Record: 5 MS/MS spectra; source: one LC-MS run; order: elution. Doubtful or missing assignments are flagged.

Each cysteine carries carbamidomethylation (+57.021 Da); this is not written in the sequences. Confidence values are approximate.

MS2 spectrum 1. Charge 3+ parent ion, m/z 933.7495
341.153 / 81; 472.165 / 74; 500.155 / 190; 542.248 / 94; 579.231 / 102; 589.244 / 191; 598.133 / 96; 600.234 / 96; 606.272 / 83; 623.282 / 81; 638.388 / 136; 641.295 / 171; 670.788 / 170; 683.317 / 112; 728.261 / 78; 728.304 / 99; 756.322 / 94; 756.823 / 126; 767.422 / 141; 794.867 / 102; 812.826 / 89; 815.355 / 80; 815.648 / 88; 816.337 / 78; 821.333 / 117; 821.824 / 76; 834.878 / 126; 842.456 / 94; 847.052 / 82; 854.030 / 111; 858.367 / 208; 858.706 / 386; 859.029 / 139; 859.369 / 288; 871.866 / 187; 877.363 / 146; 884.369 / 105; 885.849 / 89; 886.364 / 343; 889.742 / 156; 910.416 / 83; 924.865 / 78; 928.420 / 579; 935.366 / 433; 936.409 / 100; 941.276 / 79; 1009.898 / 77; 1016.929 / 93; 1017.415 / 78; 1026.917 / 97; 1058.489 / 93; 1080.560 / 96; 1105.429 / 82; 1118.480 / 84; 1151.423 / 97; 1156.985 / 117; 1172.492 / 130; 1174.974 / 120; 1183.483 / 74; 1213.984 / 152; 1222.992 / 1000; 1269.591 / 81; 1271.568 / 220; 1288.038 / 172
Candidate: LLKPGEEPSEYTDEEDT(-h2o)KDHNKQD [doubtful] / LLKPGEEPSEYTDEED(-h2o)TKDHNKQD [doubtful] / LLKPGEEPSEYTDEE(-h2o)DTKDHNKQD [doubtful]
Neutral mass: 2798.227 Da
Annotated peaks under the best match:
341.153 / 81 none; 472.165 / 74 none; 500.155 / 190 none; 542.248 / 94 none; 579.231 / 102 none; 589.244 / 191 none; 598.133 / 96 none; 600.234 / 96 none; 606.272 / 83 y_10++; 623.282 / 81 y_5-H2O; 638.388 / 136 b_6; 641.295 / 171 y_5; 670.788 / 170 y_11++; 683.317 / 112 none; 728.261 / 78 none; 728.304 / 99 y_12++; 756.322 / 94 y_6; 756.823 / 126 none; 767.422 / 141 b_7; 794.867 / 102 b_14++; 812.826 / 89 none; 815.355 / 80 none; 815.648 / 88 none; 816.337 / 78 none; 821.333 / 117 none; 821.824 / 76 none; 834.878 / 126 none; 842.456 / 94 none; 847.052 / 82 none; 854.030 / 111 none; 858.367 / 208 y_22+++; 858.706 / 386 y_22+++ isotope; 859.029 / 139 none; 859.369 / 288 none; 871.866 / 187 none; 877.363 / 146 none; 884.369 / 105 none; 885.849 / 89 none; 886.364 / 343 none; 889.742 / 156 none; 910.416 / 83 none; 924.865 / 78 y_15++; 928.420 / 579 none; 935.366 / 433 none; 936.409 / 100 none; 941.276 / 79 none; 1009.898 / 77 none; 1016.929 / 93 y_17++; 1017.415 / 78 none; 1026.917 / 97 none; 1058.489 / 93 none; 1080.560 / 96 b_10; 1105.429 / 82 none; 1118.480 / 84 none; 1151.423 / 97 none; 1156.985 / 117 none; 1172.492 / 130 none; 1174.974 / 120 none; 1183.483 / 74 none; 1213.984 / 152 y_21-H2O++; 1222.992 / 1000 y_21++; 1269.591 / 81 b_22++; 1271.568 / 220 none; 1288.038 / 172 none

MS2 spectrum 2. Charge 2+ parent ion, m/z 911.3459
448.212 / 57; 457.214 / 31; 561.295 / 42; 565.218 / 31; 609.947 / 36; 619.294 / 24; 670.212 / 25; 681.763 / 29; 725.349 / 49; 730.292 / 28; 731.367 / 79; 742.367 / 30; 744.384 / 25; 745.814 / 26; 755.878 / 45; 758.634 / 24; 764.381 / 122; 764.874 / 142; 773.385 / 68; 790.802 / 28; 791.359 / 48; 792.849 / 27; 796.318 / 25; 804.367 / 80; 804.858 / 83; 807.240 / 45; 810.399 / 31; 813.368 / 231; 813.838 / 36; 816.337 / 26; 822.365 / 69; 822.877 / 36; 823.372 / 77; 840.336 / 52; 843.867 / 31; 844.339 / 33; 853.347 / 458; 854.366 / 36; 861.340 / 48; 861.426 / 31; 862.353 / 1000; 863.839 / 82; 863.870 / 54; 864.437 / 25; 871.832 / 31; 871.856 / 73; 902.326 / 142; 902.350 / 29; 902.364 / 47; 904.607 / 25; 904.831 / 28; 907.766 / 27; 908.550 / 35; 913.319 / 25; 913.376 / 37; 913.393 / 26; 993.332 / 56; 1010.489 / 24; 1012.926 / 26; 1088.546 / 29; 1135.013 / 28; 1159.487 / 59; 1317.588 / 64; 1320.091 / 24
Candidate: S(ph)RTAS(ph)GSSVTS(ph)LDGTR [doubtful] / S(ph)RT(ph)ASGSSVTS(ph)LDGTR [doubtful] / S(ph)RTAS(ph)GSSVT(ph)SLDGTR [doubtful] / SRT(ph)AS(ph)GSSVTS(ph)LDGTR [doubtful]
Neutral mass: 1820.677 Da
Annotated peaks under the best match:
448.212 / 57 y_4; 457.214 / 31 none; 561.295 / 42 y_5; 565.218 / 31 none; 609.947 / 36 none; 619.294 / 24 none; 670.212 / 25 none; 681.763 / 29 none; 725.349 / 49 none; 730.292 / 28 none; 731.367 / 79 y_7-H3PO4; 742.367 / 30 none; 744.384 / 25 none; 745.814 / 26 none; 755.878 / 45 none; 758.634 / 24 none; 764.381 / 122 none; 764.874 / 142 none; 773.385 / 68 none; 790.802 / 28 none; 791.359 / 48 none; 792.849 / 27 none; 796.318 / 25 none; 804.367 / 80 none; 804.858 / 83 none; 807.240 / 45 b_7; 810.399 / 31 none; 813.368 / 231 none; 813.838 / 36 none; 816.337 / 26 none; 822.365 / 69 none; 822.877 / 36 none; 823.372 / 77 none; 840.336 / 52 none; 843.867 / 31 none; 844.339 / 33 none; 853.347 / 458 none; 854.366 / 36 none; 861.340 / 48 none; 861.426 / 31 none; 862.353 / 1000 parent-H3PO4++; 863.839 / 82 none; 863.870 / 54 none; 864.437 / 25 none; 871.832 / 31 none; 871.856 / 73 none; 902.326 / 142 parent-H2O++; 902.350 / 29 none; 902.364 / 47 none; 904.607 / 25 none; 904.831 / 28 none; 907.766 / 27 none; 908.550 / 35 none; 913.319 / 25 none; 913.376 / 37 none; 913.393 / 26 none; 993.332 / 56 b_9; 1010.489 / 24 none; 1012.926 / 26 none; 1088.546 / 29 none; 1135.013 / 28 none; 1159.487 / 59 y_11; 1317.588 / 64 none; 1320.091 / 24 none

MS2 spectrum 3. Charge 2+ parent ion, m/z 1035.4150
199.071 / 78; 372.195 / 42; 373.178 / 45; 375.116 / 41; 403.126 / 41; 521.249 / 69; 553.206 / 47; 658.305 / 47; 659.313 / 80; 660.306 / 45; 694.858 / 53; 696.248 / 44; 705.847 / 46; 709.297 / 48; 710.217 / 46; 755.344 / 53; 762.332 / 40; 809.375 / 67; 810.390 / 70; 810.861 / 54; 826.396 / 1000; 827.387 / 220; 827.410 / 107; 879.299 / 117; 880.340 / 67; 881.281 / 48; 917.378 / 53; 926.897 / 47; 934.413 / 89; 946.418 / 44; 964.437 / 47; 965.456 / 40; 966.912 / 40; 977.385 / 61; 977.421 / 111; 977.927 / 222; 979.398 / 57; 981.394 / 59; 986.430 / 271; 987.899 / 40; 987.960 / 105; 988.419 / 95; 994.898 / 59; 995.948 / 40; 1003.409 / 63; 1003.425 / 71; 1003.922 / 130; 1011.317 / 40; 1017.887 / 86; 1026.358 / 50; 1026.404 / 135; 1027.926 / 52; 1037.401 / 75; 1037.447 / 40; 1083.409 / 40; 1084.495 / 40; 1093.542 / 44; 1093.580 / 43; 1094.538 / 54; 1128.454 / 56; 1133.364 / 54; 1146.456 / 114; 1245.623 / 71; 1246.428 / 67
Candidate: M(ox)ADSQCTS(ph)PGIPAHMQSR [tentative] / M(ox)ADS(ph)QCTSPGIPAHMQSR [doubtful] / M(ox)ADSQCT(ph)SPGIPAHMQSR [doubtful]
Neutral mass: 2068.815 Da
Annotated peaks under the best match:
199.071 / 78 none; 372.195 / 42 y_3-H2O; 373.178 / 45 y_3-NH3; 375.116 / 41 none; 403.126 / 41 b_4-H2O; 521.249 / 69 y_4; 553.206 / 47 none; 658.305 / 47 y_5; 659.313 / 80 none; 660.306 / 45 none; 694.858 / 53 none; 696.248 / 44 none; 705.847 / 46 none; 709.297 / 48 none; 710.217 / 46 none; 755.344 / 53 none; 762.332 / 40 none; 809.375 / 67 y_7-NH3; 810.390 / 70 none; 810.861 / 54 none; 826.396 / 1000 y_7; 827.387 / 220 none; 827.410 / 107 none; 879.299 / 117 b_8-H3PO4; 880.340 / 67 none; 881.281 / 48 none; 917.378 / 53 y_16-H2O++; 926.897 / 47 none; 934.413 / 89 none; 946.418 / 44 none; 964.437 / 47 none; 965.456 / 40 none; 966.912 / 40 none; 977.385 / 61 none; 977.421 / 111 none; 977.927 / 222 none; 979.398 / 57 none; 981.394 / 59 none; 986.430 / 271 parent-H3PO4++; 987.899 / 40 none; 987.960 / 105 none; 988.419 / 95 none; 994.898 / 59 none; 995.948 / 40 none; 1003.409 / 63 none; 1003.425 / 71 none; 1003.922 / 130 none; 1011.317 / 40 none; 1017.887 / 86 none; 1026.358 / 50 none; 1026.404 / 135 parent-H2O++; 1027.926 / 52 none; 1037.401 / 75 none; 1037.447 / 40 none; 1083.409 / 40 none; 1084.495 / 40 none; 1093.542 / 44 y_10; 1093.580 / 43 none; 1094.538 / 54 y_10 isotope; 1128.454 / 56 none; 1133.364 / 54 none; 1146.456 / 114 b_11-H3PO4; 1245.623 / 71 none; 1246.428 / 67 none

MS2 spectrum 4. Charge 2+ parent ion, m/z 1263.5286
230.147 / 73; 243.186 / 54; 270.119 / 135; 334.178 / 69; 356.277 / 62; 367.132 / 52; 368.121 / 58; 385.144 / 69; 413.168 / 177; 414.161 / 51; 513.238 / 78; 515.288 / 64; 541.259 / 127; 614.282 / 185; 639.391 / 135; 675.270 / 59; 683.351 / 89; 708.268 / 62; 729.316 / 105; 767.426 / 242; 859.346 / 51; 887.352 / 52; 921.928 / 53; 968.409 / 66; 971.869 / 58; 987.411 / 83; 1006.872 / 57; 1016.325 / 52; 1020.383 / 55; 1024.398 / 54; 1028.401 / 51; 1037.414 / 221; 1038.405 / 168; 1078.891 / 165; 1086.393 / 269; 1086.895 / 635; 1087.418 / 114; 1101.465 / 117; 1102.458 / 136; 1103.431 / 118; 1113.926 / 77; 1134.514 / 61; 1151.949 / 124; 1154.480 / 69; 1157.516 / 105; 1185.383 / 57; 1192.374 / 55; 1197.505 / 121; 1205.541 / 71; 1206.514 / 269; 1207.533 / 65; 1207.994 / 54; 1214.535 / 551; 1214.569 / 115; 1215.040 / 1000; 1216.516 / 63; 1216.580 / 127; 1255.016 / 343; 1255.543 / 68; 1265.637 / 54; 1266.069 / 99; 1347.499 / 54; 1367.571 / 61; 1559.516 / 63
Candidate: LLKPGEEPS(ph)EYTDEEDTKDHN [tentative] / LLKPGEEPSEYT(ph)DEEDTKDHN [tentative]
From protein: Membrane-associated progesterone receptor component 2 (PGRMC2, O15173)
Neutral mass: 2525.043 Da
Annotated peaks under the best match:
230.147 / 73 none; 243.186 / 54 none; 270.119 / 135 y_2; 334.178 / 69 none; 356.277 / 62 none; 367.132 / 52 y_3-H2O; 368.121 / 58 y_3-NH3; 385.144 / 69 y_3; 413.168 / 177 none; 414.161 / 51 none; 513.238 / 78 y_4; 515.288 / 64 none; 541.259 / 127 none; 614.282 / 185 y_5; 639.391 / 135 none; 675.270 / 59 none; 683.351 / 89 none; 708.268 / 62 none; 729.316 / 105 y_6; 767.426 / 242 b_7; 859.346 / 51 none; 887.352 / 52 none; 921.928 / 53 none; 968.409 / 66 none; 971.869 / 58 none; 987.411 / 83 none; 1006.872 / 57 none; 1016.325 / 52 none; 1020.383 / 55 none; 1024.398 / 54 none; 1028.401 / 51 none; 1037.414 / 221 y_18-H3PO4++; 1038.405 / 168 none; 1078.891 / 165 none; 1086.393 / 269 y_18++; 1086.895 / 635 y_18++ isotope; 1087.418 / 114 none; 1101.465 / 117 y_19-H3PO4++; 1102.458 / 136 none; 1103.431 / 118 none; 1113.926 / 77 none; 1134.514 / 61 none; 1151.949 / 124 none; 1154.480 / 69 none; 1157.516 / 105 none; 1185.383 / 57 none; 1192.374 / 55 none; 1197.505 / 121 b_20++; 1205.541 / 71 none; 1206.514 / 269 none; 1207.533 / 65 none; 1207.994 / 54 none; 1214.535 / 551 parent-H3PO4++; 1214.569 / 115 none; 1215.040 / 1000 parent-H3PO4++ isotope; 1216.516 / 63 none; 1216.580 / 127 none; 1255.016 / 343 parent-NH3++; 1255.543 / 68 none; 1265.637 / 54 none; 1266.069 / 99 none; 1347.499 / 54 none; 1367.571 / 61 none; 1559.516 / 63 none

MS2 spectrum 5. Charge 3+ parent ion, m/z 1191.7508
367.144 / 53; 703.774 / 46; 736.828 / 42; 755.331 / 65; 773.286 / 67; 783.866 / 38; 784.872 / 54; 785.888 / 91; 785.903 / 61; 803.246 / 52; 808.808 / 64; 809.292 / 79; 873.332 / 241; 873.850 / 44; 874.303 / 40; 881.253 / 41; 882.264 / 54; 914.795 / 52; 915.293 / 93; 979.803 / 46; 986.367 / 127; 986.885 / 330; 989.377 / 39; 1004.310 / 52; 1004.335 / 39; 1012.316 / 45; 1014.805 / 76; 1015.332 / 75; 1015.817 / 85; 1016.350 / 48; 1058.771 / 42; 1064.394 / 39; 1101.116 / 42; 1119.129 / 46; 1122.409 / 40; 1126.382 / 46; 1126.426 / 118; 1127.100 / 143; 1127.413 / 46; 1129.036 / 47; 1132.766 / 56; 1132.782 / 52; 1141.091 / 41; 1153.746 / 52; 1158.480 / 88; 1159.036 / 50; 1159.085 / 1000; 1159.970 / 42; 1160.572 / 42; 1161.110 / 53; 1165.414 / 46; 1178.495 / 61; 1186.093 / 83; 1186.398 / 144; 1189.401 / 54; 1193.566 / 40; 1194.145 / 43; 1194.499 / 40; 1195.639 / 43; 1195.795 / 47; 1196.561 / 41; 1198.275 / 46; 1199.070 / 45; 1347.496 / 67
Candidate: RCPAPGDTQHS(ph)EEAEPEPS(ph)QEAES(ph)GS(ph)WER [doubtful] / RCPAPGDT(ph)QHSEEAEPEPS(ph)QEAES(ph)GS(ph)WER [doubtful]
Neutral mass: 3572.231 Da
Annotated peaks under the best match:
367.144 / 53 none; 703.774 / 46 none; 736.828 / 42 none; 755.331 / 65 none; 773.286 / 67 b_13++; 783.866 / 38 none; 784.872 / 54 none; 785.888 / 91 none; 785.903 / 61 none; 803.246 / 52 none; 808.808 / 64 b_14++; 809.292 / 79 none; 873.332 / 241 b_15++; 873.850 / 44 none; 874.303 / 40 none; 881.253 / 41 y_6; 882.264 / 54 none; 914.795 / 52 y_14++; 915.293 / 93 y_14++ isotope; 979.803 / 46 none; 986.367 / 127 b_17++; 986.885 / 330 none; 989.377 / 39 none; 1004.310 / 52 none; 1004.335 / 39 none; 1012.316 / 45 none; 1014.805 / 76 none; 1015.332 / 75 none; 1015.817 / 85 none; 1016.350 / 48 none; 1058.771 / 42 none; 1064.394 / 39 none; 1101.116 / 42 none; 1119.129 / 46 none; 1122.409 / 40 none; 1126.382 / 46 none; 1126.426 / 118 none; 1127.100 / 143 none; 1127.413 / 46 none; 1129.036 / 47 none; 1132.766 / 56 none; 1132.782 / 52 none; 1141.091 / 41 none; 1153.746 / 52 none; 1158.480 / 88 none; 1159.036 / 50 none; 1159.085 / 1000 parent-H3PO4+++; 1159.970 / 42 none; 1160.572 / 42 none; 1161.110 / 53 none; 1165.414 / 46 none; 1178.495 / 61 none; 1186.093 / 83 parent-NH3+++; 1186.398 / 144 none; 1189.401 / 54 none; 1193.566 / 40 none; 1194.145 / 43 none; 1194.499 / 40 none; 1195.639 / 43 none; 1195.795 / 47 none; 1196.561 / 41 none; 1198.275 / 46 none; 1199.070 / 45 none; 1347.496 / 67 none

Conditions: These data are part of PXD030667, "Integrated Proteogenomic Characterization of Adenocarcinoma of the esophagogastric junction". The analysed material came from Homo sapiens. The sample was digested using trypsin. What were the spectra measured on? autoflex.